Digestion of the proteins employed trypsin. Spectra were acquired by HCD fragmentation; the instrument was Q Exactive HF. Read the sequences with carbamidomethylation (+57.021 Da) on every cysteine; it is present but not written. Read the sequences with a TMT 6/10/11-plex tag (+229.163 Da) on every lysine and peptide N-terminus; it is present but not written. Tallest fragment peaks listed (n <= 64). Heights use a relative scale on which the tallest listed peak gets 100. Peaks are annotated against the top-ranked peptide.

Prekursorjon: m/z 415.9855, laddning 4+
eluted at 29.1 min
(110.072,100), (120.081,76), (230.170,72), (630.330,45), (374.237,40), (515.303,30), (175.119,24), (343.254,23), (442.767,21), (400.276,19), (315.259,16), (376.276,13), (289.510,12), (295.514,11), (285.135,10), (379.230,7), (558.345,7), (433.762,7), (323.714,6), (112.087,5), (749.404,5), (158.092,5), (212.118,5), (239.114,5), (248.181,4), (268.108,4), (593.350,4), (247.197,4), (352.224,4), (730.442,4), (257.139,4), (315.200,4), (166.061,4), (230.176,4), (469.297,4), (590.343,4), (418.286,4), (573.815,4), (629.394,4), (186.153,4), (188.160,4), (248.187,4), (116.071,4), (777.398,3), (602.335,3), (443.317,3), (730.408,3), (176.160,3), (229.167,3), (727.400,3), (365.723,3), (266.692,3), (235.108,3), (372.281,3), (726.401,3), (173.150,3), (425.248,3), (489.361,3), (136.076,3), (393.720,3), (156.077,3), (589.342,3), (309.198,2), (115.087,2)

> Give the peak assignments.
* 175.119 = y1
* 266.692 = y2++
* 323.714 = y3++
* 374.237 = y4++
* 442.767 = y5++
* 295.514 = y5+++
* 573.815 = y7++
* 343.254 = b1
* 400.276 = b2
* 515.303 = b3
* 630.330 = b4
* 777.398 = b5
* 158.092 = y1-NH3
* 629.394 = y3-NH3
* 315.200 = y3-NH3++
* 730.442 = y4-NH3
* 365.723 = y4-NH3++
* 433.762 = y5-H2O++
* 315.259 = a1
* 372.281 = a2
* 602.335 = a4
* 749.404 = a5
* 239.114 = int HT
* 257.139 = int FH-CO
* 285.135 = int FH
* 110.072 = H immonium
* 112.087 = R-NH3 immonium
* 120.081 = F immonium
* 230.170 = cleaved tag

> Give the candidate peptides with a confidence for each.
LGN(deam)DFHTNKR
Match probability: 0.99

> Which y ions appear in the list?
y1, y2, y3, y4, y5 and y7.

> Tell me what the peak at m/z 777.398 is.
m/z 777.398: b5, the first 5 residues (LGNDF), charge 1+.